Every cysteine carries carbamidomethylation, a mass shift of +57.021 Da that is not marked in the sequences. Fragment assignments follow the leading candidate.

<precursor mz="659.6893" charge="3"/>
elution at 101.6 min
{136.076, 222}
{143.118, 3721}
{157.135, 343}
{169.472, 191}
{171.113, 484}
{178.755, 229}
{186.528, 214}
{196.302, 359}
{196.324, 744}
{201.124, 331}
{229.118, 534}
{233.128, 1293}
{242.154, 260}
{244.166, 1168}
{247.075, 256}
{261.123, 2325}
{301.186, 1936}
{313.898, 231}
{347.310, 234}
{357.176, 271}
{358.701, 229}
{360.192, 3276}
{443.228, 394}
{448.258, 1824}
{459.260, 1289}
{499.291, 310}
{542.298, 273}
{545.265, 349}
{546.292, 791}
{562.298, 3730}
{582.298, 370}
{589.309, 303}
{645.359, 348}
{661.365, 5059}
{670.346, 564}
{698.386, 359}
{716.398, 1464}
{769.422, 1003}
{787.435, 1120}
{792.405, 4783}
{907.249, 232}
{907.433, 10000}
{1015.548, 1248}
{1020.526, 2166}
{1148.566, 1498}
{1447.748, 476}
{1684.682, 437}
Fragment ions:
244.166 y2
301.186 y3
448.258 y4
562.298 y5
661.365 y6
792.405 y7
907.433 y8
1020.526 y9
1148.566 y11
1447.748 y14
171.113 b2
716.398 b7
545.265 y5-NH3
698.386 b7-H2O
143.118 a2
201.124 SL internal
229.118 LD internal
233.128 PY-CO internal
247.075 DM internal
261.123 PY internal
357.176 GALD internal
360.192 PYV internal
459.260 PYVV internal
546.292 PYVVS internal
136.076 imm. Y
Possible identities: {"GIPYVVSLGALDMVNFGPK": 0.99}
Theoretical neutral mass: 1976.0441 Da
Precursor error: +1.0 ppm
Matched intensity: 84%
Cleavages seen: 12 of 18
From protein: Uncharacterized protein (SMACR_01553, A0A8S9A366)
Residues: 288-306
Taxon: Sordaria macrospora

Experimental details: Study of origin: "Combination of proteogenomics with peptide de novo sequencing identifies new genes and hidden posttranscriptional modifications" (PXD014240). The origin of the sample is Sordaria macrospora. Proteins were digested with trypsin.